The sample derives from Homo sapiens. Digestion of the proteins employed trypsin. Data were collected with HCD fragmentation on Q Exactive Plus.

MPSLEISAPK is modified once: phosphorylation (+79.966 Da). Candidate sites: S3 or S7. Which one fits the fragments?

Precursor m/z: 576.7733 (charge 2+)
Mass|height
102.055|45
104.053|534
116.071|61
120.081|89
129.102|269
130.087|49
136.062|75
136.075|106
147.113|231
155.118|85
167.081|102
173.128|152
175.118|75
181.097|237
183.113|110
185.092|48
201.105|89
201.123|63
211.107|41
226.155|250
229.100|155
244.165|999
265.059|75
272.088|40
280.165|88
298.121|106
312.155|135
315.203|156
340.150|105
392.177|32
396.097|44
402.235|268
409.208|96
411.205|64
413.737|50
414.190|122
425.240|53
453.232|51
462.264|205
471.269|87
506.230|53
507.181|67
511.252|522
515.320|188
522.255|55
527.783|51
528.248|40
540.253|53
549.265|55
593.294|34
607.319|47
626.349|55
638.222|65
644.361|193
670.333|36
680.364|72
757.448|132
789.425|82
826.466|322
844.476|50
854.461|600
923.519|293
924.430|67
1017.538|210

The site of modification is S3; the peptide is MPS[+79.9663]LEISAPK. Checked against y4 at 402.235, y5 at 515.320 and y6 at 644.361: S3 fits, no fit for S7.

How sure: 99%
Explained peaks: immonium E 102.06; immonium M 104.05; y1-H2O 129.10; y1-NH3 130.09; y1 147.11; internal IS-CO 173.13; internal IS-H2O 183.11; a2 201.11; internal IS 201.12; y2-H2O 226.16; b2 229.10; y2 244.17; internal PS[+79.9663] 265.06; b3-H3PO4 298.12; y3 315.20; b3 396.10; y4 402.24; b4-H3PO4 411.21; y8-H3PO4++ 413.74; y9-H3PO4++ 462.26; internal PS[+79.9663]LE 507.18; y9++ 511.25; y5 515.32; precursor-H3PO4++ 527.78; b5-H3PO4 540.25; y6-H2O 626.35; b5 638.22; y6 644.36; y7 757.45; y8-H3PO4 826.47; y9-H3PO4 923.52